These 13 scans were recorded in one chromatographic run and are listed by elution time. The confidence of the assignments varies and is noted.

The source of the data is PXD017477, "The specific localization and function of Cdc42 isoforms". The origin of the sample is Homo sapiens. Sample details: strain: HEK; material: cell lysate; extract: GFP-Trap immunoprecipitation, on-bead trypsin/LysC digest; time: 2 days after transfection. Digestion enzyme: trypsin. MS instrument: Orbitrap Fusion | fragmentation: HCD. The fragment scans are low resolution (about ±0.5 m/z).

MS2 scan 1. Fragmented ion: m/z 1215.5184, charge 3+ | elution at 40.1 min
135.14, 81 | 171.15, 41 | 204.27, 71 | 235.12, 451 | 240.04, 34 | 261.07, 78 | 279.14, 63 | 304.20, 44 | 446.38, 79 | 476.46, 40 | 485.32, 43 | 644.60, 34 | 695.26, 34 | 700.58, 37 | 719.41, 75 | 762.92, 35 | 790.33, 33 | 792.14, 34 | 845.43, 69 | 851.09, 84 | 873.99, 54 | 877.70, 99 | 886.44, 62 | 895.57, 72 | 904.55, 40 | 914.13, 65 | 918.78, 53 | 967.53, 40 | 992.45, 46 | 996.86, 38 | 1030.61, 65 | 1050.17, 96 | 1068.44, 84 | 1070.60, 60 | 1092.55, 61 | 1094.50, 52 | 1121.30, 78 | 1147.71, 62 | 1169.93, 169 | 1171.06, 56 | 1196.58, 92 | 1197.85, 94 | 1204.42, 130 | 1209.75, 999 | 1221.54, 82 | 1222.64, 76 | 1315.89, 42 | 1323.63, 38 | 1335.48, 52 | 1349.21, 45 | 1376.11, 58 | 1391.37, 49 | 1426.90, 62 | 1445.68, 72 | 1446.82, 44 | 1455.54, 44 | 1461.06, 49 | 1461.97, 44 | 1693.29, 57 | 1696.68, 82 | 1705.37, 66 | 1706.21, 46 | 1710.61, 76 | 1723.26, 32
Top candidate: HPSWEEEEDGGVWNTTGSQGSASSHNSASWGQGGK at M+1 (medium, 80%); alternatively HPSWEEEEDGGVWNTTGSQGSASSHN[Deamidated]SASWGQGGK (very low, 5%)
The extra dalton could be deamidation or an isotope peak.
Assigned peaks (top candidate): y2 (204.27), y5 (446.38), y7 (719.41), y8 (790.33), y21++ (996.86), y33++ (1705.37), y34+++ (1169.93), b2 (235.12), b10 (1196.58), b20++ (1092.55), y12-H2O (1197.85), b3-H2O (304.20), y9 or b15++ (877.70), y33-H2O++ or y33-NH3++ (1696.68)

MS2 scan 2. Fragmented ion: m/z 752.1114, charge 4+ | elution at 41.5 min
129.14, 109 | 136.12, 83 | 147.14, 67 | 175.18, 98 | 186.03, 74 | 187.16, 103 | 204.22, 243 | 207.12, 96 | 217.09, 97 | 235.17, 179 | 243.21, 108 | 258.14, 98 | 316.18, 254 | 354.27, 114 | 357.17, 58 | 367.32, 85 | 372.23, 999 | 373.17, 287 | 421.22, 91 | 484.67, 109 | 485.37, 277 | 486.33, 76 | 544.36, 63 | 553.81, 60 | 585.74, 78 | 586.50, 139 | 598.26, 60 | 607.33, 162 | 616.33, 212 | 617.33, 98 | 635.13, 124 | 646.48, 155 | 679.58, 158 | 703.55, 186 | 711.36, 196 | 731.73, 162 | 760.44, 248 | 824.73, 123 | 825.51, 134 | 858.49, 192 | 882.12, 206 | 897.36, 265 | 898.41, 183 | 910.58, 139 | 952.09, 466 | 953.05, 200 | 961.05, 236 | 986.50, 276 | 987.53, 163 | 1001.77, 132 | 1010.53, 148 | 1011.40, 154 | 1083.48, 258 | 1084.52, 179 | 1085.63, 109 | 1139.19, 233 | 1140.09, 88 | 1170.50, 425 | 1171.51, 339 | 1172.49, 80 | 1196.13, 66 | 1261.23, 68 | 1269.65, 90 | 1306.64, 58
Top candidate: GRGGPPGQFHDNANGGQN[Deamidated]GTVQEIMIPAGK (low, 55%); alternatively GRGGPPGQFHDNANGGQ[Deamidated]NGTVQEIMIPAGK (very low, 25%); alternatively GRGGPPGQFHDNAN[Deamidated]GGQNGTVQEIMIPAGK (very low, 15%)
The fragments leave the site open.
Assigned peaks (top candidate): y1 (147.14), y2 (204.22), y4 (372.23), y5 (485.37), y6 (616.33), y8 (858.49), y9 (986.50), y10 (1085.63), b3++ (136.12), b11++ (553.81), b13++ (646.48), b14++ (703.55), b15++ (731.73), b16++ (760.44), b17++ (824.73), b18++ (882.12), b19++ (910.58), b20++ (961.05), b21++ (1010.53), b23++ (1139.19), b25++ (1261.23), y1-H2O (129.14), y3-NH3 (258.14), y6-H2O (598.26), b20-H2O++ (952.09), a3 or y5++ (243.21), y4-H2O or b8++ (354.27), y4 isotope (373.17), y5 isotope (486.33), y6 isotope (617.33), y9 isotope (987.53)

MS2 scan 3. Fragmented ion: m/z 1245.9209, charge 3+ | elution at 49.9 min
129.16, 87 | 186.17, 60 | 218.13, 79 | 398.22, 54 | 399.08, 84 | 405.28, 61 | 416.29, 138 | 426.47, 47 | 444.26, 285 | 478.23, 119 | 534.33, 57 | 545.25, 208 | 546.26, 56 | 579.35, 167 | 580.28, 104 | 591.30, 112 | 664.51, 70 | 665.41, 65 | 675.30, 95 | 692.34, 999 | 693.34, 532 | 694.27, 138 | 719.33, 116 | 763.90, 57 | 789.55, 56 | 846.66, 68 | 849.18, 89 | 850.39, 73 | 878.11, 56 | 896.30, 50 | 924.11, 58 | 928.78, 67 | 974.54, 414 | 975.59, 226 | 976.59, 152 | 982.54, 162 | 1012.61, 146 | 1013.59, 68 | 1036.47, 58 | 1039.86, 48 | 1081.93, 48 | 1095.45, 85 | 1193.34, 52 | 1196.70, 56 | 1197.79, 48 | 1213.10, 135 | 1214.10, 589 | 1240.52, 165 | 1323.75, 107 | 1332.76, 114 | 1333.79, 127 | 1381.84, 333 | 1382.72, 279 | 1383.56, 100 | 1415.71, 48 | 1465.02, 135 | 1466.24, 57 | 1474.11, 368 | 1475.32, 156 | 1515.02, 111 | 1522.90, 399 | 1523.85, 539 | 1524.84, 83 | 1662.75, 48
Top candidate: TGKEYIPGQPPLSQSSDSS[Phospho]PTRNSEPAGLETPEAK (low, 40%); alternatively TGKEYIPGQPPLSQSSDS[Phospho]SPTRNSEPAGLETPEAK (very low, 15%); alternatively TGKEYIPGQPPLSQSSDSSPTRNS[Phospho]EPAGLETPEAK (very low, 10%); alternatively TGKEYIPGQPPLS[Phospho]QSSDSSPTRNSEPAGLETPEAK (very low, 5%)
The fragments leave the site open.
Assigned peaks (top candidate): y2 (218.13), y4 (444.26), y5 (545.25), y10 (1012.61), y16++ (849.18), y26++ (1381.84), y28++ (1474.11), y29++ (1522.90), y33+++ (1193.34), b4 (416.29), b5 (579.35), b6 (692.34), b7 (789.55), b8 (846.66), b9 (974.54), y1-H2O (129.16), y26-H3PO4++ (1332.76), b4-H2O (398.22), b6-NH3 (675.30), y5 isotope (546.26), b6 isotope (693.34), b9 isotope (975.59), y10 isotope (1013.59)

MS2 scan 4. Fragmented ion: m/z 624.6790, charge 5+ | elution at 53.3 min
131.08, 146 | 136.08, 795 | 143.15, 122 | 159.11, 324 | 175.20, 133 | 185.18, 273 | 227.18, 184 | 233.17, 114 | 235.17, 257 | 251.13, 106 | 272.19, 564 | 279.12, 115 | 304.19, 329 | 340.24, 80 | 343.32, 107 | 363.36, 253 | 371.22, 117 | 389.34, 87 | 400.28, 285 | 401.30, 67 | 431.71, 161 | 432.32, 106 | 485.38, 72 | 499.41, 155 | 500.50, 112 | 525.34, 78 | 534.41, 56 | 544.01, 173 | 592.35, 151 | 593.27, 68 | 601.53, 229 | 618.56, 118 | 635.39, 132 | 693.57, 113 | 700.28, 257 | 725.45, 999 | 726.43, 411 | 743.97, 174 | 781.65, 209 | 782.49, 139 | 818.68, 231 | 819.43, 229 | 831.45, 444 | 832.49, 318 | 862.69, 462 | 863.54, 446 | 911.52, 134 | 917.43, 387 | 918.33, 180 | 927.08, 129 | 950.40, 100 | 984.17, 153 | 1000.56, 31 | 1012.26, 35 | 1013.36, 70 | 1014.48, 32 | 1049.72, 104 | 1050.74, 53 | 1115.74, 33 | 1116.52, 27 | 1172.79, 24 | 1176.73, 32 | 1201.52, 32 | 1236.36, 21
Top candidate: unidentified

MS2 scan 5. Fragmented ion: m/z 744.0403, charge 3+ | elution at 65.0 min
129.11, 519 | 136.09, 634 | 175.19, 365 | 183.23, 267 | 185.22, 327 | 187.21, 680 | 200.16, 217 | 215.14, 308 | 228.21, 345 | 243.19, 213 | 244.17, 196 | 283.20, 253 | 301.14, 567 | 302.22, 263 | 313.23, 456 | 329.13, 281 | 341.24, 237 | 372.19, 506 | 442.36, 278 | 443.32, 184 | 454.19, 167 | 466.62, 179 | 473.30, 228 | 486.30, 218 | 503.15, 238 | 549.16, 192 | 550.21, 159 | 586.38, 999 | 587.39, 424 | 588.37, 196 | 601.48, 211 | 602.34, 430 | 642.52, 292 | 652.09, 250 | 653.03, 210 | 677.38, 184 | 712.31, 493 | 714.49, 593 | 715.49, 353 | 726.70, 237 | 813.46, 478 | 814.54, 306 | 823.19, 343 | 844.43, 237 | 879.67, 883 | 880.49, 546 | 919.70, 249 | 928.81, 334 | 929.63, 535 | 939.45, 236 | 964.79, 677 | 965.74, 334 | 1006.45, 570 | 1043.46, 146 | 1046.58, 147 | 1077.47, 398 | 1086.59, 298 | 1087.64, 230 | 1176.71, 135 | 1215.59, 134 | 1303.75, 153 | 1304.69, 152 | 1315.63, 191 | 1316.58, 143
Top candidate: DGQAVLENVSEGGKELPGCLGR at M+2 (fairly high, 90%)
Assigned peaks: y1 (175.19), y6 (602.34), y8 (844.43), y11 (1086.59), y12 (1215.59), y13++ (652.09), y16++ (823.19), y16+++ (549.16), y17++ (879.67), y18++ (928.81), y19++ (964.79), b3 (301.14), b4 (372.19), b3-H2O (283.20), b5-NH3 (454.19), y11 isotope (1087.64)

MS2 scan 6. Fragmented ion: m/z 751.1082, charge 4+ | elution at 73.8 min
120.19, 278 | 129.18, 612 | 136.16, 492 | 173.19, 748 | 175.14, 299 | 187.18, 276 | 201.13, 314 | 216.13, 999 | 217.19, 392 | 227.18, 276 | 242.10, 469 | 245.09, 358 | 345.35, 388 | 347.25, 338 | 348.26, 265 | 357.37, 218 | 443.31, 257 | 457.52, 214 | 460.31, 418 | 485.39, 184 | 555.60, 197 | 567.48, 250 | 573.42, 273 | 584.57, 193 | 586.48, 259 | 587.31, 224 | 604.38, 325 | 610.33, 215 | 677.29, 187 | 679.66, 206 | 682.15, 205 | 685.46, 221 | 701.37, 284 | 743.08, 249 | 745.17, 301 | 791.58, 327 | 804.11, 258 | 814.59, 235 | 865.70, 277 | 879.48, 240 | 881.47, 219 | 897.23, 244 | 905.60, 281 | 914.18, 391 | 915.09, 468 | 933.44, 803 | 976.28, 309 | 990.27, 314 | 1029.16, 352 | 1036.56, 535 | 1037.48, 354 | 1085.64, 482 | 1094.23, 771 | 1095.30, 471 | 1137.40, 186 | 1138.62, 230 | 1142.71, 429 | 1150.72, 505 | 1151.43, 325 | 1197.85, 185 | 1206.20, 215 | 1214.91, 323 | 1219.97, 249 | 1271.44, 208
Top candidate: TNMLLQLDGSTPICEDIGRQM[+15.9949]LCYNR at M+1 (fairly high, 90%)
Assigned peaks: y1 (175.14), y14++ (865.70), y15++ (914.18), y18++ (1036.56), y19++ (1094.23), y20++ (1150.72), y21++ (1214.91), y22++ (1271.44), b2 (216.13), b3 (347.25), b4 (460.31), b5 (573.42), b6 (701.37), b7 (814.59), y9-H2O (1138.62), b4-NH3 (443.31), Y immonium (136.16)

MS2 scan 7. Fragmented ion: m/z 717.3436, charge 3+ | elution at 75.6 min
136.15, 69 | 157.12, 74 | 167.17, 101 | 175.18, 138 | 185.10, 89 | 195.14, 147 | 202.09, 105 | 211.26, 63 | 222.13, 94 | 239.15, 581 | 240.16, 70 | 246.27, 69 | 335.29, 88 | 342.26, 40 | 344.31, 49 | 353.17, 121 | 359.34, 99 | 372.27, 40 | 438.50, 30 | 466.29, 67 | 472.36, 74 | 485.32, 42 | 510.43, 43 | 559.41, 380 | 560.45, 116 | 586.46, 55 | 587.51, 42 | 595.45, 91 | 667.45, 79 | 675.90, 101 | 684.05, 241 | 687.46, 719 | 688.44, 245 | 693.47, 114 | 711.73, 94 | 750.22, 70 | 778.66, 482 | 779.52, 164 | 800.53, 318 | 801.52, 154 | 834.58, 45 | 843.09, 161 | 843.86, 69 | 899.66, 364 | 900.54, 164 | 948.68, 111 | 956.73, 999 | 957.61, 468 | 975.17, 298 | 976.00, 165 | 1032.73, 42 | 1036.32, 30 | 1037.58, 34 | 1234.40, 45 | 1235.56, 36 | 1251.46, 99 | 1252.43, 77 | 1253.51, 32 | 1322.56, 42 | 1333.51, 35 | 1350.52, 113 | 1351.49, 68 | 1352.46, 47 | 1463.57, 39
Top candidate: SNCM[+15.9949]D[-18.0106]CLDRTNVIQSLLAR (low, 40%)
Assigned peaks: y1 (175.18), y2 (246.27), y3 (359.34), y4 (472.36), y5 (559.41), y6 (687.46), y6++ (344.31), y7 (800.53), y8 (899.66), y12++ (693.47), y13++ (750.22), y17++ (975.17), b2 (202.09), b9 (1036.32), b11 (1251.46), b12 (1350.52), b12++ (675.90), b13 (1463.57), y1-H2O (157.12), y3-NH3 (342.26), b2-NH3 (185.10), b12-NH3 (1333.51), parent-H2O+++ (711.73), y5 isotope (560.45), y6 isotope (688.44), y8 isotope (900.54), b11 isotope (1252.43), b12 isotope (1351.49)

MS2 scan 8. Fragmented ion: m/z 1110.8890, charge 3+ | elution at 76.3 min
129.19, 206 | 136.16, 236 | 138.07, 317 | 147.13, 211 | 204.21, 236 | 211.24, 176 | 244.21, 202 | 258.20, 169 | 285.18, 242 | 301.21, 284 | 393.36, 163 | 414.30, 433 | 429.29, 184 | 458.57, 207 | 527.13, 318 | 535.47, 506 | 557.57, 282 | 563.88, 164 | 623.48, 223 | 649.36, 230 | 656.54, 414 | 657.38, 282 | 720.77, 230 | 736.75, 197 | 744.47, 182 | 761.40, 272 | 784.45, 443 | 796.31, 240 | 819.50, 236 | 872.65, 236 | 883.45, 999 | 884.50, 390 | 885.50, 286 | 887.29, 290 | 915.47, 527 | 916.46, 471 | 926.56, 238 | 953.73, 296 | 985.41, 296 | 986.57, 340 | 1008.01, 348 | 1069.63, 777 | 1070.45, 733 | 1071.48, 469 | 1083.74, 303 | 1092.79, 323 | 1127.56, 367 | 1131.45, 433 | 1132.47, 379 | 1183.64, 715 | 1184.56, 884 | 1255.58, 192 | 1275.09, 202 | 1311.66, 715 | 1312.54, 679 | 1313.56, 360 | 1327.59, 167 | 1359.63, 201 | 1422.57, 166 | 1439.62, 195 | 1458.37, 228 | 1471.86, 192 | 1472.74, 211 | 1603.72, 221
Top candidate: RKELEQVC[+47.9847]NPIISGLYQGAGGPGPGGFGAQGPK (very low, 30%)
Assigned peaks: y1 (147.13), y2 (244.21), y3 (301.21), y4 (429.29), y8 (761.40), y10 (915.47), y12 (1069.63), y12++ (535.47), y13++ (563.88), y14 (1183.64), y16 (1311.66), y16++ (656.54), y17 (1439.62), y17++ (720.77), y20++ (887.29), b2 (285.18), b3 (414.30), b6 (784.45), b7 (883.45), b10++ (623.48), b12 (1471.86), y8-NH3 (744.47), a1 or y1-H2O (129.19), Y immonium (136.16), b7 isotope (884.50), y16 isotope (1312.54), b12 isotope (1472.74)

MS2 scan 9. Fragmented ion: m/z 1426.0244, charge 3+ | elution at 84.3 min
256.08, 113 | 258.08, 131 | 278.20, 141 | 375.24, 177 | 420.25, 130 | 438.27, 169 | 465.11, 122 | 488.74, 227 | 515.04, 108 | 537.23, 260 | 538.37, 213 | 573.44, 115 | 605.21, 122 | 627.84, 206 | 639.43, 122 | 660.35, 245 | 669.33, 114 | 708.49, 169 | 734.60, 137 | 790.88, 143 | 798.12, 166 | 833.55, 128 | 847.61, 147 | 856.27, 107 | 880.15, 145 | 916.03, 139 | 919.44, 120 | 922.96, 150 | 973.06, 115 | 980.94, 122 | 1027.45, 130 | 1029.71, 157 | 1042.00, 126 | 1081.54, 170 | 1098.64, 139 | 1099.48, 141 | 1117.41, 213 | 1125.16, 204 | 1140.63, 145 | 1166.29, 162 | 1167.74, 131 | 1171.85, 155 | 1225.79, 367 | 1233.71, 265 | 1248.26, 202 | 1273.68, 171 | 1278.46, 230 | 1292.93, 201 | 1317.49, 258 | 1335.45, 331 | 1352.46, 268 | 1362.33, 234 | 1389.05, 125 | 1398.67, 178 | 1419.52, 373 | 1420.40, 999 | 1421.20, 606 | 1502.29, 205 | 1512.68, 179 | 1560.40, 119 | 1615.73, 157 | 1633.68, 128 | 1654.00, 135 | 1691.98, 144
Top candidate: EGAAHAFAQYNLDQFTPVKIEGYEDQVLITEHGDLGNGK at M+1 (low, 50%); alternatively EGAAHAFAQYNLDQ[Deamidated]FTPVKIEGYEDQVLITEHGDLGNGK (very low, 20%); alternatively EGAAHAFAQYNLDQFTPVKIEGYEDQ[Deamidated]VLITEHGDLGNGK (very low, 5%)
Assigned peaks (top candidate): y4 (375.24), y7 (660.35), y10 (1027.45), y11 (1140.63), y18++ (973.06), b3 (258.08), b6 (537.23), b12 (1273.68), b18++ (980.94), b21++ (1166.29), b30+++ (1117.41), a5 (438.27), y29++ or b29-H2O++ (1615.73), parent-H2O+++ (1419.52)

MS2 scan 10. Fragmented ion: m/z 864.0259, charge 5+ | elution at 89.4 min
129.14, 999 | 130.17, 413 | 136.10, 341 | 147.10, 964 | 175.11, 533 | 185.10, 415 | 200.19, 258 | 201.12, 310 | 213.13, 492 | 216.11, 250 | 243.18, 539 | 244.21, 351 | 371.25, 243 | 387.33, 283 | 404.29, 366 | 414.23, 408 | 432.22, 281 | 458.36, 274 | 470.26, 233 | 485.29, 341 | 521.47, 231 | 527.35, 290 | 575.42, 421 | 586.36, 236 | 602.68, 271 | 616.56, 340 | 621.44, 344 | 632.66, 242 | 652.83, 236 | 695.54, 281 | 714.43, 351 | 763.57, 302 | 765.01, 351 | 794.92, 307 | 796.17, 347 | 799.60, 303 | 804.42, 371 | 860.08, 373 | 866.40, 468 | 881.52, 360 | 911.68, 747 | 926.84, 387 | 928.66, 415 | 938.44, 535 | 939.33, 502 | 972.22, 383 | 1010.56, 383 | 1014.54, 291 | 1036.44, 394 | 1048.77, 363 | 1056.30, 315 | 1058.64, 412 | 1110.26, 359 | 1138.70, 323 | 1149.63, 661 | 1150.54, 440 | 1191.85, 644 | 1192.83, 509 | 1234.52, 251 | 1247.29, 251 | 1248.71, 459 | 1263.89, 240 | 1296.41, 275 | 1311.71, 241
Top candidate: SSSGLLEWESKSDALETLGFLNHYQMKNPNGPYPYTLK at M+1 (medium, 65%); alternatively SSSGLLEWESKSDALETLGFLN[Deamidated]HYQMKNPNGPYPYTLK (very low, 5%); alternatively SSSGLLEWESKSDALETLGFLNHYQMKN[Deamidated]PNGPYPYTLK (very low, 5%); alternatively SSSGLLEWESKSDALETLGFLNHYQ[Deamidated]MKNPNGPYPYTLK (very low, 5%)
Assigned peaks (top candidate): y1 (147.10), y5 (621.44), y7 (881.52), y8 (938.44), y10 (1149.63), y10++ (575.42), y20++ (1191.85), y20+++ (794.92), y22+++ (866.40), b2 (175.11), b5 (432.22), b11++ (602.68), b28+++ (1056.30), b5-H2O (414.23), Y immonium (136.10), y10 isotope (1150.54)

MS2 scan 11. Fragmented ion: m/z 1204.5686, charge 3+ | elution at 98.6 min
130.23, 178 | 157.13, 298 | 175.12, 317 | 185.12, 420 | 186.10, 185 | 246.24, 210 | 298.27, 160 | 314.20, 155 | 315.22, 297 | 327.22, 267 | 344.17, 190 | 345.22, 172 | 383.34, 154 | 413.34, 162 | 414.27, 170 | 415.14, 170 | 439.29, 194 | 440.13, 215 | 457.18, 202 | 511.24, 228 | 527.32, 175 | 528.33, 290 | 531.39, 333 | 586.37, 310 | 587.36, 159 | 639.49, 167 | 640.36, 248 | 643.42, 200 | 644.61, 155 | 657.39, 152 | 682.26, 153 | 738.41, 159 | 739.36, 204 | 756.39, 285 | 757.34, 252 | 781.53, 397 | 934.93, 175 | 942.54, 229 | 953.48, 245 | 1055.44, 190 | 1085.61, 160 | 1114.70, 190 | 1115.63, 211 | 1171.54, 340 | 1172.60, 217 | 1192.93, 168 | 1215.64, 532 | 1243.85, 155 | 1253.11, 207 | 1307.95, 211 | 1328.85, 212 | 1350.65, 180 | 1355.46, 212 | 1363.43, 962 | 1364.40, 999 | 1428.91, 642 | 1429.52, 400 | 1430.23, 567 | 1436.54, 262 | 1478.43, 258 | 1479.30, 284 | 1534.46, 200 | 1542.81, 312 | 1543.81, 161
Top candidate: IAGTNAEVMPAQWE[-18.0106]FQIGPCEGISM[+15.9949]GDHLWVAR (very low, 15%); alternatively IAGTNAEVM[+15.9949]PAQWE[-18.0106]FQIGPCEGISMGDHLWVAR (very low, 10%); alternatively IAGTNAEVM[+15.9949]PAQWEFQIGPCE[-18.0106]GISMGDHLWVAR (very low, 10%)
The fragments leave the site open.
Assigned peaks (top candidate): y1 (175.12), y2 (246.24), y3 (345.22), y4 (531.39), y6 (781.53), y8 (953.48), y24++ (1363.43), y25++ (1428.91), y26++ (1478.43), y27++ (1542.81), b2 (185.12), b5 (457.18), b6 (528.33), b7 (657.39), b8 (756.39), b11 (1055.44), b17++ (934.93), y3-H2O (327.22), b5-H2O (439.29), b6-NH3 (511.24), b7-NH3 (640.36), b8-H2O (738.41), b8-NH3 (739.36), a4 (315.22), a2 or y1-H2O (157.13)

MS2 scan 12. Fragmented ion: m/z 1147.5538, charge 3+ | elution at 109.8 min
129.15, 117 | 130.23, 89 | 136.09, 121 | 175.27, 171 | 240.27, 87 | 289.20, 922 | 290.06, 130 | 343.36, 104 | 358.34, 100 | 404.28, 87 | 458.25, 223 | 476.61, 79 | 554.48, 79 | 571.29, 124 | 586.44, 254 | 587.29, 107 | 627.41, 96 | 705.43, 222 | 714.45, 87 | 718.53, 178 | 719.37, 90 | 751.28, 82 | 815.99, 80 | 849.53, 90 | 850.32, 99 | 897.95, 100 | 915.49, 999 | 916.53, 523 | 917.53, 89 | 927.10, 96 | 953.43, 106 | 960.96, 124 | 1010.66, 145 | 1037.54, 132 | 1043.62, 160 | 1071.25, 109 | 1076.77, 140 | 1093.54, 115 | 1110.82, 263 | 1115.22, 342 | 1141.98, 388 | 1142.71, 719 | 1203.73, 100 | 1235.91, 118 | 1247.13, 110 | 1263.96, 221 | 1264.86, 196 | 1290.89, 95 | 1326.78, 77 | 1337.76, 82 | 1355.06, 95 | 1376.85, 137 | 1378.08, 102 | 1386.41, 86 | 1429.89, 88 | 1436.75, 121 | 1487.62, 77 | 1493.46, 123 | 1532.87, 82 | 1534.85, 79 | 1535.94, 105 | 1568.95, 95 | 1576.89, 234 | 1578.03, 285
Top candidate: none found

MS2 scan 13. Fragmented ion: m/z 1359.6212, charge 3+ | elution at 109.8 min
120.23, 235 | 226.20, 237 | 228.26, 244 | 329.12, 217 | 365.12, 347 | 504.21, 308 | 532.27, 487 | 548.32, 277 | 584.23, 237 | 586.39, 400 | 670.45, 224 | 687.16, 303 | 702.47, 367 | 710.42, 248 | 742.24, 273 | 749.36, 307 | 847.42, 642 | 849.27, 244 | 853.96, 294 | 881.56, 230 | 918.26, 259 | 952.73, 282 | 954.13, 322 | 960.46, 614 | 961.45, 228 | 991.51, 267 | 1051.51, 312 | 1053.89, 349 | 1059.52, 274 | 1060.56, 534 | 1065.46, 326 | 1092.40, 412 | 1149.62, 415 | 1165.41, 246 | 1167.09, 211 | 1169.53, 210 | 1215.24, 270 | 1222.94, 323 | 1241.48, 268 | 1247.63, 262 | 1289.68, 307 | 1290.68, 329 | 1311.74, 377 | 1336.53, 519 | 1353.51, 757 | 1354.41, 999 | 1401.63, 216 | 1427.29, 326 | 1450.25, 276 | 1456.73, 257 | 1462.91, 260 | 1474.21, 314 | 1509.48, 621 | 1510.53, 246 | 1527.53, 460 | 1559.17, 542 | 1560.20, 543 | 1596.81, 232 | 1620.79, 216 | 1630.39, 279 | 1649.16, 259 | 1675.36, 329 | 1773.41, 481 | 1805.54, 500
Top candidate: YGSSHTDVIVTEDENTAEFFLQHVDSACVFWNASTR at M+1 (low, 60%); alternatively YGSSHTDVIVTEDEN[+0.9840]TAEFFLQHVDSACVFWNASTR (very low, 15%); alternatively YGSSHTDVIVTEDENTAEFFLQ[+0.9840]HVDSACVFWNASTR (very low, 10%)
The extra dalton could be deamidation or an isotope peak.
Assigned peaks (top candidate): y5 (548.32), y7 (881.56), y11 (1241.48), y18+++ (710.42), y23++ (1336.53), y26++ (1509.48), y27++ (1559.17), b5 (532.27), b8 (847.42), b9 (960.46), b10 (1059.52), b12 (1289.68), b21-H2O++ (1169.53), y21++ or b32+++ (1215.24), parent-H2O+++ (1353.51), F immonium (120.23), b9 isotope (961.45)